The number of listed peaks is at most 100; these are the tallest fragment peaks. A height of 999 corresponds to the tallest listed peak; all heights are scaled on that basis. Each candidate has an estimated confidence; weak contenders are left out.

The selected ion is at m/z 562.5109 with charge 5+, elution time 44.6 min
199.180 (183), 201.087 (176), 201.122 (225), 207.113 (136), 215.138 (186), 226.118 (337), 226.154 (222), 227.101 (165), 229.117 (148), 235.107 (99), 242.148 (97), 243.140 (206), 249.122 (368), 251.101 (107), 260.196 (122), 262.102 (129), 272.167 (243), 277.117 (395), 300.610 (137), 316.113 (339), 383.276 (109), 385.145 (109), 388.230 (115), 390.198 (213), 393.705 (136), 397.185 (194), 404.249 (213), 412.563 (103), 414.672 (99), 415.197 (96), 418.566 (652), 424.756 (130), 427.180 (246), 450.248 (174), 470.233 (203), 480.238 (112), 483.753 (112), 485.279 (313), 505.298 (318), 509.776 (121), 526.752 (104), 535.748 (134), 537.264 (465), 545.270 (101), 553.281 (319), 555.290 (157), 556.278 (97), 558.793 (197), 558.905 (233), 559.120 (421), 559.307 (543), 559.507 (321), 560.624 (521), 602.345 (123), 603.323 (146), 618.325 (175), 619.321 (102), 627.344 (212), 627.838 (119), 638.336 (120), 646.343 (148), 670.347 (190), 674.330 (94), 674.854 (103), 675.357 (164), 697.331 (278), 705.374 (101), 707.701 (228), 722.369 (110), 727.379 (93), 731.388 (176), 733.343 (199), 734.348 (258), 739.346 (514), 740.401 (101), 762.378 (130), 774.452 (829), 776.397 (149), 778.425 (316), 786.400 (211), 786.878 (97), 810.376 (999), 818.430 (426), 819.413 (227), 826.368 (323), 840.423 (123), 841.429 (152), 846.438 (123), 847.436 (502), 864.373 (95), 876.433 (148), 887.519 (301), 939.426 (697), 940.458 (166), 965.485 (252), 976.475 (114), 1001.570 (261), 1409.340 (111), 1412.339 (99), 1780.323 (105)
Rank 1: LLRIYDLNKPEAEPKEISGHTSGIK [0.99]
Modified residues: none
Molecular formula: C125H206N34O39
Monoisotopic mass: 2807.5181 Da
Precursor error: -0.0 ppm
Matched intensity: 26%
Backbone bonds with an ion: 12 of 24
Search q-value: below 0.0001
From protein: Serine-threonine kinase receptor-associated protein (STRAP, Q9Y3F4)
Species: Homo sapiens
Precursor neutral mass: 2807.518 Da
Order not fixed by the main ion series: L1-R3, I4-D6, P10-E11, A12-E13, P14-E16, S18-H20, S22-G23, I24-K25
Peaks accounted for: {"774.452": "b(6)", "418.566": "y(12)+++", "560.624": "y(16)+++", "818.430": "b(14)-NH3++", "505.298": "y(5)", "778.425": "b(13)++", "887.519": "b(7)", "1001.570": "b(8)", "427.180": "PEAE internal", "558.905": "p-H2O^5", "404.249": "y(4)", "627.344": "y(12)++", "786.400": "y(8)", "199.180": "a(2)", "450.248": "y(9)++", "603.323": "y(17)+++", "393.705": "y(8)++", "840.423": "y(16)++", "260.196": "y(2)", "383.276": "b(3)", "727.379": "y(14)++"}

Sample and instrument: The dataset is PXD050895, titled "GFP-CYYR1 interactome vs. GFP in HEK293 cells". Material from Homo sapiens was analysed. Recorded for this sample: strain: HEK293; material: cell lysate; extract: GFP-Trap affinity pull-down. The proteins had been digested by trypsin. Setup: Q Exactive HF-X, HCD.